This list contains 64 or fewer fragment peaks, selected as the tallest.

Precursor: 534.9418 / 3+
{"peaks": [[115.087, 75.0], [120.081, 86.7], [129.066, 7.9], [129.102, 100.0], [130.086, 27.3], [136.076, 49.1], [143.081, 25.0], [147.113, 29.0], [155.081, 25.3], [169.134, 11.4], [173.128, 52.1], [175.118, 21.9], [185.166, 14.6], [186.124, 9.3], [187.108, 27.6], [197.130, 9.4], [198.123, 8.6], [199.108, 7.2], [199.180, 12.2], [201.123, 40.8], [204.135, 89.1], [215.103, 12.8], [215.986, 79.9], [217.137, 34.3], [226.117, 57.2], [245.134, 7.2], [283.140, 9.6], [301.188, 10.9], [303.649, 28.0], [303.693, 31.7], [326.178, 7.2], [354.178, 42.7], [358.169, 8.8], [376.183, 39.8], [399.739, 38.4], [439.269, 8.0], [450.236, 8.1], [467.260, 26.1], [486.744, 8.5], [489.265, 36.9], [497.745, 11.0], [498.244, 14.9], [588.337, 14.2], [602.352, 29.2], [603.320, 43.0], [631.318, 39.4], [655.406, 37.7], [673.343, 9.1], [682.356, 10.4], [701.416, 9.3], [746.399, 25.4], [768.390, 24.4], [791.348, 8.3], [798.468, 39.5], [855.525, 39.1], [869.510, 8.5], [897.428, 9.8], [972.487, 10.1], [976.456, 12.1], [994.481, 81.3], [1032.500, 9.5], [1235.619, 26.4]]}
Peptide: AAPQGAIPEGTVIGDGK + a sodium ion in place of a proton (+21.982 Da) (site open)
Posterior probability: 0.90
From protein: PTS system mannose-specific EIIAB component (IGS65_009095, A0AAX1K2V9) | Neutral mass: 1601.804 Da
Peak identities: 147.113: y1, 204.135: y2, 376.183: y4, 489.265: y5, 245.134: y5 2+, 588.337: y6, 746.399: y8, 897.428: y9, 994.481: y10, 497.745: y10 2+, 1235.619: y13, 143.081: b2, 129.102: y1-H2O, 130.086: y1-NH3, 186.124: y2-H2O, 187.108: y2-NH3, 358.169: y4-H2O, 673.343: y14-H2O 2+, 115.087: a2, 283.140: int. PQG, 354.178: int. APQG, 467.260: int. PQGAI

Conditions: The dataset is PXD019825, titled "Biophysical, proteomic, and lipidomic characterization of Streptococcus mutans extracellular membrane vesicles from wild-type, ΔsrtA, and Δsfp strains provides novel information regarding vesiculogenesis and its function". organism=Streptococcus mutans serotype C. Proteolysis: trypsin. Instrument for these spectra: Q Exactive HF.